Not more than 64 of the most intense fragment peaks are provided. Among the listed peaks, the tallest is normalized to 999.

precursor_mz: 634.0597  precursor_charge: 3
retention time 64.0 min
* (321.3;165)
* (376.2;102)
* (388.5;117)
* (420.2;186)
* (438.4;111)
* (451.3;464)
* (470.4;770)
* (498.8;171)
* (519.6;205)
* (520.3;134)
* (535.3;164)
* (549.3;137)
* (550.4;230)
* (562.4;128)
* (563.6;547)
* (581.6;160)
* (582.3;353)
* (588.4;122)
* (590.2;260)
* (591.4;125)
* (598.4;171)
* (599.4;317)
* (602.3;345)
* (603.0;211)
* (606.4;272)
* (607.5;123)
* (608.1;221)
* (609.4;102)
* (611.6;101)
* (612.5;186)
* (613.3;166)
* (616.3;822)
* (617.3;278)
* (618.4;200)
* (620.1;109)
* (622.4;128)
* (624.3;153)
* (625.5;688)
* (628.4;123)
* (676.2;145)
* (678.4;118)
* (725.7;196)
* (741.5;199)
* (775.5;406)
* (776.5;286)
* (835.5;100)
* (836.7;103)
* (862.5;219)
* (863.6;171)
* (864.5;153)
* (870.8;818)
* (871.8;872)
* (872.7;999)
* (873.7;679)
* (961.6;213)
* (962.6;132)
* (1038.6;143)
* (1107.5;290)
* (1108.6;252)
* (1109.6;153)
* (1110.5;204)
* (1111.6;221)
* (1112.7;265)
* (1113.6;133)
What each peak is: y1 = 451.3; y2 = 550.4; y3 = 678.4; y4 = 775.5; y4²⁺ = 388.5; y5 = 862.5; y6 = 961.6; y8²⁺ = 582.3; b3²⁺ = 470.4; b4 = 1038.6; b4²⁺ = 520.3; b5²⁺ = 563.6; b7²⁺ = 676.2; b8²⁺ = 725.7; b6-H2O²⁺ = 603.0; y6 isotope = 962.6
Match: (+304.21)-K(+304.21)SDVSPQVK(+304.21) [near certain]
Formula: C66[13C]21H149N15[15N]6O24
Precursor error: -2.0 ppm
Explained intensity: 26%
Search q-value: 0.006
Source protein: MAP7 domain-containing protein 2 (MAP7D2, Q96T17)
Precursor neutral mass: 1899.157 Da
Order not shown by the fragments: S2-D3

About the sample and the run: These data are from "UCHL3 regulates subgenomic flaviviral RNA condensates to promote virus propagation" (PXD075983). Sample species: Homo sapiens. Conditions of this sample: strain: HEK293; material: streptavidin pulldown of cell lysate; extract: biotinylated proteins (BASU proximity labelling, streptavidin enrichment); mixed conditions: ZIKV sfRNA-BoxB or control RNA motif, Zika virus or mock infection. Proteins were proteolysed with trypsin. The peptide ions were fragmented by CID; the mass spectrometer was Q Exactive HF. The fragment scans are low resolution (about ±0.5 m/z).